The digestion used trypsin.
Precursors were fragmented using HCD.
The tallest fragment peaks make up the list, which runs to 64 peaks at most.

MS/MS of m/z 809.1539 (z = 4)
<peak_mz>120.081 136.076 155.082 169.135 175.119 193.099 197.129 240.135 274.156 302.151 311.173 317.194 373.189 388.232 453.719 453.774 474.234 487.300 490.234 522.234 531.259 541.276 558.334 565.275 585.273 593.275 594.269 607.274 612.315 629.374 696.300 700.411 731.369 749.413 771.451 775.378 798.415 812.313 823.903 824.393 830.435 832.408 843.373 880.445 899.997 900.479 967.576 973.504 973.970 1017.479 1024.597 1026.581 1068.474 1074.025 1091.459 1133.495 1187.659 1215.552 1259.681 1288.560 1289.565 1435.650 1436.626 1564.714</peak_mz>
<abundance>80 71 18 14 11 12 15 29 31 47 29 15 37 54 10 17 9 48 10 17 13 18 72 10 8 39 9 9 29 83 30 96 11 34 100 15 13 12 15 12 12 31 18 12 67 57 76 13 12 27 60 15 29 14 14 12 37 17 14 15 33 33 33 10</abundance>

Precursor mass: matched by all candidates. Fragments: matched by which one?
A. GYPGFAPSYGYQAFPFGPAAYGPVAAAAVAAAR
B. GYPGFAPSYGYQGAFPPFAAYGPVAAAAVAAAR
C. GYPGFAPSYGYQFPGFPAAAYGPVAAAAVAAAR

C fits best. Matched b and y ions per candidate: 15 for A, 15 for B and 18 for C.

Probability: 0.99
Annotated peaks:
| m/z | ion |
|---|---|
| 120.081 | imm(F) |
| 136.076 | imm(Y) |
| 155.082 | internal PG |
| 169.135 | internal PV-CO |
| 175.119 | y(1) |
| 193.099 | a(2) |
| 197.129 | internal PV |
| 240.135 | internal PAA |
| 302.151 | internal PGF |
| 311.173 | internal PAAA |
| 317.194 | y(3) |
| 373.189 | internal QFP |
| 388.232 | y(4) |
| 474.234 | internal PAAAY |
| 487.300 | y(5) |
| 522.234 | b(5) |
| 531.259 | internal PAAAYG |
| 541.276 | internal PGFPAA |
| 558.334 | y(6) |
| 565.275 | a(6) |
| 593.275 | b(6) |
| 629.374 | y(7) |
| 696.300 | internal PSYGYQ |
| 700.411 | y(8) |
| 749.413 | y(17)^2 |
| 771.451 | y(9) |
| 899.997 | y(20)^2 |
| 967.576 | y(11) |
| 973.504 | y(21)^2 |
| 1024.597 | y(12) |
| 1187.659 | y(13) |
| 1288.560 | b(12) |
| 1435.650 | b(13) |